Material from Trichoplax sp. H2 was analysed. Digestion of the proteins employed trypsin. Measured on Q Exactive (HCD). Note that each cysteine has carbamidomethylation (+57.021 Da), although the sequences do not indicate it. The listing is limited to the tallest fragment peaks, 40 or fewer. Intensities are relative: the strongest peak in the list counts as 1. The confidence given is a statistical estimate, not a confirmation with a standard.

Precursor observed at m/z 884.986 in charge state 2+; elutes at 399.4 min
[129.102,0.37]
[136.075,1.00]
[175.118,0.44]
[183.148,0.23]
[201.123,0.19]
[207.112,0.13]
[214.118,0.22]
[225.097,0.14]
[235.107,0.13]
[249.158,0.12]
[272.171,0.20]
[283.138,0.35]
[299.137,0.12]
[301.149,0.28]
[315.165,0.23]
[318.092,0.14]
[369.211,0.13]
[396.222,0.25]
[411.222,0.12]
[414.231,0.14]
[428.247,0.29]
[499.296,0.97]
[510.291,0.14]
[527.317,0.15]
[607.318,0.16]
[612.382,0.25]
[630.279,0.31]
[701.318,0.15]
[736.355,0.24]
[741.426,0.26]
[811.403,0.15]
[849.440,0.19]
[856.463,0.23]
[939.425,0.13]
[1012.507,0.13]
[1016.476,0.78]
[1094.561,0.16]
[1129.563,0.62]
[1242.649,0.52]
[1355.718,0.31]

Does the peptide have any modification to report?
No reportable modification.

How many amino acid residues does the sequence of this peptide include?
15 residues long.

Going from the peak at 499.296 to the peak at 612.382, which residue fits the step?
Observed 113.086, residue mass 113.084, matched to leucine or isoleucine (L/I).

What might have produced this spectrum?
VNSLLLLCDELPNLR
Certainty: high

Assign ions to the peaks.
y1 = 175.118, int. SL = 201.123, b2 = 214.118, b3-H2O = 283.138, b3 = 301.149, int. NSL = 315.165, b4-H2O = 396.222, b4 = 414.231, int. NSLL = 428.247, y4 = 499.296, b5-NH3 = 510.291, b5 = 527.317, y5 = 612.382, y6 = 741.426, y8 = 1016.476, y9 = 1129.563, y10 = 1242.649, y11 = 1355.718

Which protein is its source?
Long-chain-fatty-acid--CoA ligase (TRIADDRAFT_50825, B3S7J0, Trichoplax adhaerens), residues 159 to 173.

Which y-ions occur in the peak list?
y1, y4, y5, y6, y8, y9, y10 and y11.